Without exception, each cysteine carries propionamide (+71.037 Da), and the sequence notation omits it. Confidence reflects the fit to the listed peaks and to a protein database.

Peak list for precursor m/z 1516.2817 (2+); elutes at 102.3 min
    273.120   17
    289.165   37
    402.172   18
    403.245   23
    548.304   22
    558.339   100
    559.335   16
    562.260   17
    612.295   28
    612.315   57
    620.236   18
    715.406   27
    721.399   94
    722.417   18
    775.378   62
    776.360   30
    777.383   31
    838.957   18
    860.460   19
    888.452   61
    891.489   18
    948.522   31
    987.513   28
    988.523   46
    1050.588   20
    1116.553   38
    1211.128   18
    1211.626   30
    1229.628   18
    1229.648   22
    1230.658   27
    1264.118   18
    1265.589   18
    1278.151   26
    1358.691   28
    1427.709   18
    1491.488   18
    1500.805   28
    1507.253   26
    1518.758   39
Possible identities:
#1 [+27.9949]-LMEPIYLVEIQCPEQVVGGIYGVLNR - 90%
Molecular formula: C137H219N33O40S2
Calculated mass: 3030.5559 Da
Backbone bonds with an ion: 13 of 25
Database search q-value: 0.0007
Measured neutral mass: 3030.549 Da
Residues whose order the peaks leave open: L1-E3, P4-I5, Q11-C12, P13-V17, G19-I20, G22-L24, N25-R26
Fragment ions:
    273.120   17 [unknown]
    289.165   37 [y(2)]
    402.172   18 [b(3)]
    403.245   23 [unknown]
    548.304   22 [unknown]
    558.339   100 [y(5)]
    559.335   16 [unknown]
    562.260   17 [unknown]
    612.295   28 [unknown]
    612.315   57 [b(5)]
    620.236   18 [unknown]
    715.406   27 [internal PIYLVE]
    721.399   94 [y(6)]
    722.417   18 [unknown]
    775.378   62 [b(6)]
    776.360   30 [unknown]
    777.383   31 [unknown]
    838.957   18 [unknown]
    860.460   19 [a(7)]
    888.452   61 [b(7)]
    891.489   18 [y(8)]
    948.522   31 [y(9)]
    987.513   28 [b(8)]
    988.523   46 [unknown]
    1050.588   20 [unknown]
    1116.553   38 [b(9)]
    1211.128   18 [unknown]
    1211.626   30 [b(10)-H2O]
    1229.628   18 [unknown]
    1229.648   22 [b(10)]
    1230.658   27 [b(10) isotope]
    1264.118   18 [unknown]
    1265.589   18 [unknown]
    1278.151   26 [unknown]
    1358.691   28 [unknown]
    1427.709   18 [unknown]
    1491.488   18 [unknown]
    1500.805   28 [y(14)]
    1507.253   26 [p-H2O++]
    1518.758   39 [unknown]

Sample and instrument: The sample was sourced from Homo sapiens. Proteolysis: trypsin. MS/MS acquired on timsTOF Pro.